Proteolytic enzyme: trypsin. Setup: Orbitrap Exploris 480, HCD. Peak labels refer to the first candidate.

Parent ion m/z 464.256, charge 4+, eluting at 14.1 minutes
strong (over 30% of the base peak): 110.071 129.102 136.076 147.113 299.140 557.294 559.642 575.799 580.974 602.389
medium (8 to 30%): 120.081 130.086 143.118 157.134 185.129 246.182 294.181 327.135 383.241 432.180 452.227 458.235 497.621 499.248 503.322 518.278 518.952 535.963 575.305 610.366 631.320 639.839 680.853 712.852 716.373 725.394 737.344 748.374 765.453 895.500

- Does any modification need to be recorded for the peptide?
  Yes, it is modified: oxidation on M5.

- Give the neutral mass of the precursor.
  1852.995 Da. Working: subtract the proton mass 1.00728 from the m/z, then multiply by 4.

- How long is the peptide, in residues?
  Length: 16 residues.

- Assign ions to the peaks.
  y1 +K at 147.113; y2 +V at 246.182; y3 +H at 383.241; y5 +QV at 610.366; y6 +D at 725.394; y8 +GI at 895.500; y13^3+ at 518.952; y14^3+ +D at 557.294; y15^3+ +A at 580.974; b2 +IA at 185.129; b6 at 716.373; b12^3+ at 458.235; y1-H2O at 129.102; y1-NH3 at 130.086; a2 at 157.134; Imm-H at 110.071

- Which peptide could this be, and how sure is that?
  IADLM(+15.99)RDKGIDQVHVK (firm)

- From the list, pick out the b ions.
  b2, b6 and b12.